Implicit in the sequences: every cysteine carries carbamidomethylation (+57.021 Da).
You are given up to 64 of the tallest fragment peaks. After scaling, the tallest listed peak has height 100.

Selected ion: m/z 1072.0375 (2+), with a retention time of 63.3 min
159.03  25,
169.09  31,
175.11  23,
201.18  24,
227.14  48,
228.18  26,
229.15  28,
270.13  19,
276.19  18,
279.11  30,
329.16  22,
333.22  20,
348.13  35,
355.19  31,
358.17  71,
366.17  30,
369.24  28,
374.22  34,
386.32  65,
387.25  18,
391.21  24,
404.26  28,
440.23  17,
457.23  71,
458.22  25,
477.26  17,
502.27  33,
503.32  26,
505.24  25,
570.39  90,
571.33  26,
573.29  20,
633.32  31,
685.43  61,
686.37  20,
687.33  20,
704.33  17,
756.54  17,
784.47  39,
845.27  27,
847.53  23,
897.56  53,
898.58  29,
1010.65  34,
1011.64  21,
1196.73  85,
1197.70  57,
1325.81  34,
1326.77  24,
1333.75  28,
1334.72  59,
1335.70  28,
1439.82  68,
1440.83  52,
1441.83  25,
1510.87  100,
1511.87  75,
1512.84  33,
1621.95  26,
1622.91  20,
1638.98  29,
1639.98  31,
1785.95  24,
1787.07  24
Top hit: MPEFQANEGEILVDIAPNR (99%)
Molecular formula: C93H147N25O31S; Calculated mass: 2142.0416 Da; Mass error: +8.8 ppm; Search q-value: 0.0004; Neutral mass: 2142.060 Da; Order taken from the database: M1-P2, G9-E10, P17-N18
Labelled peaks:
159.03  25 <?>,
169.09  31 <?>,
175.11  23 <y1>,
201.18  24 <a2>,
227.14  48 <?>,
228.18  26 <?>,
229.15  28 <b2>,
270.13  19 <?>,
276.19  18 <?>,
279.11  30 <?>,
329.16  22 <?>,
333.22  20 <?>,
348.13  35 <?>,
355.19  31 <?>,
358.17  71 <b3>,
366.17  30 <?>,
369.24  28 <y3-NH3>,
374.22  34 <?>,
386.32  65 <y3>,
387.25  18 <y3 isotope>,
391.21  24 <?>,
404.26  28 <?>,
440.23  17 <y4-NH3>,
457.23  71 <y4>,
458.22  25 <y4 isotope>,
477.26  17 <a4>,
502.27  33 <?>,
503.32  26 <?>,
505.24  25 <b4>,
570.39  90 <y5>,
571.33  26 <y5 isotope>,
573.29  20 <?>,
633.32  31 <b5>,
685.43  61 <y6>,
686.37  20 <?>,
687.33  20 <b6-NH3>,
704.33  17 <b6>,
756.54  17 <?>,
784.47  39 <y7>,
845.27  27 <?>,
847.53  23 <?>,
897.56  53 <y8>,
898.58  29 <y8 isotope>,
1010.65  34 <y9>,
1011.64  21 <y9 isotope>,
1196.73  85 <y11>,
1197.70  57 <y11 isotope>,
1325.81  34 <y12>,
1326.77  24 <y12 isotope>,
1333.75  28 <?>,
1334.72  59 <?>,
1335.70  28 <?>,
1439.82  68 <y13>,
1440.83  52 <y13 isotope>,
1441.83  25 <?>,
1510.87  100 <y14>,
1511.87  75 <y14 isotope>,
1512.84  33 <?>,
1621.95  26 <y15-NH3>,
1622.91  20 <y15-NH3 isotope>,
1638.98  29 <y15>,
1639.98  31 <y15 isotope>,
1785.95  24 <y16>,
1787.07  24 <y16 isotope>

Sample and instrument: The specimen is from Trypanosoma brucei. The study asks how the organizer protein RESC14 shapes protein interactions within the RNA editing substrate binding complex in Trypanosoma brucei mitochondria. RESC6 and RESC8 were TurboID-tagged in a RESC14 RNAi background, biotinylated mitochondrial proteins were pulled down with streptavidin, and the parental 29-13 cells served as the negative control. Biotin labelling (100 µM, 20 min), mitochondrial isolation, streptavidin bead pulldown, SDS-aided on-bead precipitation and trypsin digestion; nano-LC on a 65 cm CSH C18 column, Orbitrap Fusion Lumos, DDA with HCD and ion trap MS2. The sample: strain: procyclic form 29-13; material: mitochondrial extract; extract: streptavidin pulldown of biotinylated proteins; genotype: parental (no TurboID). The protease used was trypsin. Mass spectrometer: Orbitrap Fusion Lumos. Fragmentation method: HCD. Fragment tolerance: 0.5 m/z.